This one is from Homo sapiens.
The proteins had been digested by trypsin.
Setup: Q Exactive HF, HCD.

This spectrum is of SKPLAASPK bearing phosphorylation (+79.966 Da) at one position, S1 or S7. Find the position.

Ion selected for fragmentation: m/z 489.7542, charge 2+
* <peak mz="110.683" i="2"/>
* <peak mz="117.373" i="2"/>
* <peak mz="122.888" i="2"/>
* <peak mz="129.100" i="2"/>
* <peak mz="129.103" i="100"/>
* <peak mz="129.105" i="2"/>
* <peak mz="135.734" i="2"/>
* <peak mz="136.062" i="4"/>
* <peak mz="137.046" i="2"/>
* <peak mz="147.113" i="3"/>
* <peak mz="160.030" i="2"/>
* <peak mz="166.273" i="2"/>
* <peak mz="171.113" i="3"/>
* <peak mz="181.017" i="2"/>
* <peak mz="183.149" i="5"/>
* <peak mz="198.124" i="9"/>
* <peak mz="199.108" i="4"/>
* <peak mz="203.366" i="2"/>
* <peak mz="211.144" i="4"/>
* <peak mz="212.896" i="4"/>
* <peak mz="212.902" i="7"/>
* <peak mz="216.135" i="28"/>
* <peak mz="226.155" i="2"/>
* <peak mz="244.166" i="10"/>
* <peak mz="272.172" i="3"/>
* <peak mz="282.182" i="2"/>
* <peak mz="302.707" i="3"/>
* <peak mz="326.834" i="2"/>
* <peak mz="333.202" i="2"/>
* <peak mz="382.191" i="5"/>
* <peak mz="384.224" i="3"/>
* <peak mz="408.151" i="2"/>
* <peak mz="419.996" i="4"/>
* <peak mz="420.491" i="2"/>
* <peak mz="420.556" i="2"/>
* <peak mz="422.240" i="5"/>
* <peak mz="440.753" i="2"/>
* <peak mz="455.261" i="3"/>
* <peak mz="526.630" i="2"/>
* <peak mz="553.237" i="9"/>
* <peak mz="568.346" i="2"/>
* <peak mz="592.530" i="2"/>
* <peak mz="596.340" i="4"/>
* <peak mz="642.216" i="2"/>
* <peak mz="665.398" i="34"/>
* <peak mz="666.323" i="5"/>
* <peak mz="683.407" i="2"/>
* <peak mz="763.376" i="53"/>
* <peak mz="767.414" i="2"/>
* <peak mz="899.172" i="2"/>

The site of modification is S7; the peptide is SKPLAAS(ph)PK. It is S7, and not S1, that fits b2 at 216.135, y5 at 553.237 and y7 at 763.376.

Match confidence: secure
Annotated peaks: y1-H2O (129.103), y1 (147.113), internal-PL-CO (183.149), b2-H2O (198.124), b2-NH3 (199.108), internal-PL (211.144), b2 (216.135), y2-H2O (226.155), y2 (244.166), internal-PLA (282.182), y7-H3PO4++ (333.202), y7++ (382.191), y4-H3PO4 (384.224), y5-H3PO4 (455.261), y5 (553.237), b6 (568.346), y7-H3PO4 (665.398), y6 (666.323), y7 (763.376)